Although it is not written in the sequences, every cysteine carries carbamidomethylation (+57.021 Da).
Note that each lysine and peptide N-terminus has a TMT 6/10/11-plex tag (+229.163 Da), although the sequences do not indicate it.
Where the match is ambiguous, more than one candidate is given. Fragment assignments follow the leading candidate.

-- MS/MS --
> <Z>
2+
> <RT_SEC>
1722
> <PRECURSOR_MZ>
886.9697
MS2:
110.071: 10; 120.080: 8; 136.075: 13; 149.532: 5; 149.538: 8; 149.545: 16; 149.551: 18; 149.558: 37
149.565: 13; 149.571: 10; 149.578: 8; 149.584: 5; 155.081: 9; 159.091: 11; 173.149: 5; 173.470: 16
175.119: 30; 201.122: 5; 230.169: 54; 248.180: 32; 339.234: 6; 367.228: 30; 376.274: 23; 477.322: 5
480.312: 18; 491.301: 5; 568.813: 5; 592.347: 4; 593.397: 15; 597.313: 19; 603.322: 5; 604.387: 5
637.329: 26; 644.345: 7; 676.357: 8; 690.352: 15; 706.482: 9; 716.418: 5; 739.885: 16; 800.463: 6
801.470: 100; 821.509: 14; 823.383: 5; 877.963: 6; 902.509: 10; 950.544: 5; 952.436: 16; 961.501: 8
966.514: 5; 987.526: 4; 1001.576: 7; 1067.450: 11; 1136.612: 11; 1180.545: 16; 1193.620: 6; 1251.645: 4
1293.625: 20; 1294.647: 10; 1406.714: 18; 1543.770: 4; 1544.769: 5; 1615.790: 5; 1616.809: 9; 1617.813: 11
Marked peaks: immonium H (110.07), immonium F (120.08), y1 (175.12), intact tag (230.17), a1 (339.23), b1 (367.23), b2 (480.31), b8++ (568.81), b3 (593.40), b9-H2O++ (603.32), y5 (637.33), b4 (706.48), b5 (821.51), y7 (823.38), parent-H2O++ (877.96), b6 (950.54), y8 (952.44), y9 (1067.45), b8 (1136.61), y10 (1180.55), y11 (1293.63), y12 (1406.71)
Ranked matches:
1. HLIIDEADSLFDR: firm
Modified residues: only the fixed ones | Formula: C76[13C]4H126N19[15N]O25 | Calculated mass: 1771.9308 Da | Error: -3.3 ppm | Matched intensity: 40% | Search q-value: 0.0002 | Species: Chaetomium thermophilum | Observed mass: 1771.925 Da | Residues whose order the peaks leave open: A7-D8, S9-D12

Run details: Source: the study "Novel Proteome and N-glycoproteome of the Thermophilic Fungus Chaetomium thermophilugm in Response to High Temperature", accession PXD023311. Sampled organism(s): Thermochaetoides thermophila. The enzyme used for digestion was trypsin. The fragmentation method was HCD, and the measurements were made on Q Exactive Plus.